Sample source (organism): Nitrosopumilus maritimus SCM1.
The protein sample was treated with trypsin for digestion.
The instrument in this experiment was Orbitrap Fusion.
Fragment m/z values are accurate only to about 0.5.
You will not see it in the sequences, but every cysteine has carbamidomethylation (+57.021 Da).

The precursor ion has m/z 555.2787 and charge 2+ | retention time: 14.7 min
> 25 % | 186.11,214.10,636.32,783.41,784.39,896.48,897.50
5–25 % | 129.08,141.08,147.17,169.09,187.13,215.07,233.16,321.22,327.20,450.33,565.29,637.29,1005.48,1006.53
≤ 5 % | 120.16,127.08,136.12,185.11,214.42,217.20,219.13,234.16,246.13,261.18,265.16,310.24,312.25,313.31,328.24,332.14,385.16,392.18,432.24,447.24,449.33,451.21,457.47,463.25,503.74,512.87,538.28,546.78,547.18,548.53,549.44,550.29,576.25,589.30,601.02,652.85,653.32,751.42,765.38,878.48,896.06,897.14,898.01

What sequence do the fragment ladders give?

Converting the precursor at m/z 555.2787 (2+) to neutral mass gives 1108.543 Da.

Start at 19.018 (water plus a proton) and follow the y series from the C-terminus:
y1 147.17: +128.15 = K/Q
y2 234.16: +86.99 = S
y3 321.22: +87.06 = S
y4 450.33: +129.11 = E
y5 565.29: +114.96 = D
y6 636.32: +71.03 = A
y7 783.41: +147.09 = F
y8 896.48: +113.07 = L/I
The last y ion falls 213.07 short of MH+, which corresponds to a gap that fits G + R, or N + V (order open)

b-ion ladder, read starting at the N-terminus, from a single proton (1.007):
b2 214.10: +213.09 = a gap that fits G + R, or N + V (order open)
b3 327.20: +113.10 = L/I

Result: <213.09>LFADESS(K/Q), incomplete where a mass is shown. Leu and Ile weigh the same, so both are written L.

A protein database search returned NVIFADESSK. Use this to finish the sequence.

NV weighs 213.111, for the gap of 213.09.
Calculated mass 1108.540 Da; observed 1108.543 Da.

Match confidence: near certain, 99%
Assigned peaks: [(120.16, "imm. F"), (129.08, "y1-H2O"), (147.17, "y1"), (186.11, "a2"), (214.10, "b2"), (234.16, "y2"), (310.24, "b3-NH3"), (321.22, "y3"), (327.20, "b3"), (392.18, "y7^2+"), (432.24, "y4-H2O"), (450.33, "y4"), (451.21, "y4 isotope"), (565.29, "y5"), (636.32, "y6"), (637.29, "y6 isotope"), (765.38, "y7-H2O"), (783.41, "y7"), (784.39, "y7 isotope"), (878.48, "y8-H2O"), (896.48, "y8")]